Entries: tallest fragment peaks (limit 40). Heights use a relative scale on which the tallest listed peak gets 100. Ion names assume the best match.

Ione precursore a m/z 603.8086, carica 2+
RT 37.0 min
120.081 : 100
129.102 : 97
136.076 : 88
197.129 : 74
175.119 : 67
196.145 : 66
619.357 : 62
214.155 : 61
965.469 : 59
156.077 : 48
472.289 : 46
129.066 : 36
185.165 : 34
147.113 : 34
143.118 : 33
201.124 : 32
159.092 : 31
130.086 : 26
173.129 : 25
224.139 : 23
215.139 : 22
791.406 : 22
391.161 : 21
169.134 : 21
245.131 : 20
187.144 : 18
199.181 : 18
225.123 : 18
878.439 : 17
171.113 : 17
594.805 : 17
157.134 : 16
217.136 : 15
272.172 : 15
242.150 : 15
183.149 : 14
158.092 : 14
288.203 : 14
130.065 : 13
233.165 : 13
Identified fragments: 175.119 = y1 +R, 288.203 = y2 +L, 472.289 = y4 +PS, 619.357 = y5 +F, 791.406 = y7 +GD, 878.439 = y8 +S, 965.469 = y9 +S, 242.150 = b2 +QI, 158.092 = y1-NH3, 224.139 = b2-H2O, 225.123 = b2-NH3, 214.155 = a2, 594.805 = precursor-H2O 2+, 120.081 = F immonium
Rank 1: QISSGDFPSLR, firm, 99%
Mods: none
Molecular formula: C52H83N15O18
Calculated monoisotopic mass: 1205.6041 Da
Precursor error: -1.2 ppm
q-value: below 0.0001
Source protein: EH domain-containing protein 1 (Ehd1, Q9WVK4)
Precursor neutral mass: 1205.603 Da
Specificity: one end was not made by the enzyme

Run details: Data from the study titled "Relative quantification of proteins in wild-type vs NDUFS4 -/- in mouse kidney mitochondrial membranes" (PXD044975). The material is from Mus musculus. Kidney mitochondrial membranes (20 µg) digested with trypsin in 0.5% deoxycholate for 48 h; deoxycholate removed by ethyl acetate extraction; nano C18 reverse-phase LC, 84 min gradient; Q Exactive Plus, HCD top-10 DDA, label-free. Conditions of this sample: material: kidney mitochondrial membranes; genotype: wild type; health: healthy; time: age 4-5 weeks. The proteins were cleaved with trypsin. Ion dissociation was performed by HCD.